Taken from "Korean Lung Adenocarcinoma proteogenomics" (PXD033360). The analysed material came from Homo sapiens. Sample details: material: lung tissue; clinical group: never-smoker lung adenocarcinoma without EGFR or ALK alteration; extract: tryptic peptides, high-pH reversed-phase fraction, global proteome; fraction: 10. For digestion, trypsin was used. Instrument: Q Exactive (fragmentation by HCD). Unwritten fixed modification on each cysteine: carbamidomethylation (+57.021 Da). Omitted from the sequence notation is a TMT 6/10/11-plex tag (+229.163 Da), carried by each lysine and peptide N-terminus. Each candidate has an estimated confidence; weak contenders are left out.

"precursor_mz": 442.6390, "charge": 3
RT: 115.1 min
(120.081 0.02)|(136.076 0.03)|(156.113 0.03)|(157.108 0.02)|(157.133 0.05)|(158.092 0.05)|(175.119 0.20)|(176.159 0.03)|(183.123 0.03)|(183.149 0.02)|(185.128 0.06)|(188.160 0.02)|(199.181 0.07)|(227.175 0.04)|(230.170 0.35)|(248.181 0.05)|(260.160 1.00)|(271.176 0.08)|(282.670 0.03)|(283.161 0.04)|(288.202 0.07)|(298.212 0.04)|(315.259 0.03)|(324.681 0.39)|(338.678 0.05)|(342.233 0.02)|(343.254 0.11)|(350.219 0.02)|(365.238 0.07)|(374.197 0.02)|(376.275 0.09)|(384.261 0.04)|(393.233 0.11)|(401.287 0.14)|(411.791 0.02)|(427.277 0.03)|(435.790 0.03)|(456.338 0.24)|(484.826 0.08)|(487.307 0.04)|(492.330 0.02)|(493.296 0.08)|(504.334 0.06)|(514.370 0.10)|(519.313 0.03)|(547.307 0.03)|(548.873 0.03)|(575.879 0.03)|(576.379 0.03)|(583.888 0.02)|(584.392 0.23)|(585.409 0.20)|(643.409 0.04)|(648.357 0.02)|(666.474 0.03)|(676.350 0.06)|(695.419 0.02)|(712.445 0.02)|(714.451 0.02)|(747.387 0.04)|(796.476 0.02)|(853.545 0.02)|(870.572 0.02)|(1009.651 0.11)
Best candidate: LIPLRQK, probability 60% / LLPLRQK, probability 35%
Ion assignments (top candidate): tag ion at 230.17, a_1 at 315.26, b_1 at 343.25, y_1 at 376.28, b_5++ at 411.79, y_5-NH3++ at 427.28, y_5++ at 435.79, b_2 at 456.34, y_2-NH3 at 487.31, y_6++ at 492.33, y_2 at 504.33, y_3-NH3 at 643.41, b_4 at 666.47, y_5-NH3 at 853.55, y_5 at 870.57